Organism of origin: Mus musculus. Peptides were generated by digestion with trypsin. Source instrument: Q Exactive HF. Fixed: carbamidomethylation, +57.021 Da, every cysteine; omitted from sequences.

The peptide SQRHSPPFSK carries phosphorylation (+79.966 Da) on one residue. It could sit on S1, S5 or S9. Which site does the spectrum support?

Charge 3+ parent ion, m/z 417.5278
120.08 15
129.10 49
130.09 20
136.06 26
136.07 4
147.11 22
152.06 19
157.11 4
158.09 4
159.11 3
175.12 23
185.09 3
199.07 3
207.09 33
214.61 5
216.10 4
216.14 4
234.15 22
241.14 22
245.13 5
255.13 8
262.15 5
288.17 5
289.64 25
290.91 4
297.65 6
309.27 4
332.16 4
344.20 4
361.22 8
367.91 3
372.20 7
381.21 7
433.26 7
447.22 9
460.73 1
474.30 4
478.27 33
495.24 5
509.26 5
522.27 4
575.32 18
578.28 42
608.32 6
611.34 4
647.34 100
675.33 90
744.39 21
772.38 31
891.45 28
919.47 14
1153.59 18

Evidence: b4^2 at 255.13, b3 at 372.20 and b4 at 509.26. Fits S5. Does not fit S1. The observation of y2 at 234.15, y4 at 478.27 and y5 at 575.32 is consistent with S5 and inconsistent with S9. Answer: S5 (SQRHS(ph)PPFSK).

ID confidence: 99%
Peak identities:
b6-H3PO4	675.33
y1-H2O	129.10
b5-H3PO4	578.28
y4	478.27
b7-H3PO4	772.38
b5-H3PO4^2	289.64
y1	147.11
y2	234.15
y1-NH3	130.09
y5	575.32
immonium F	120.08
b4^2	255.13
b3	372.20
y3	381.21
b4	509.26
y5^2	288.17
b2	216.10
y2-H2O	216.14
int PFS	332.16
a3	344.20
b2-NH3	199.07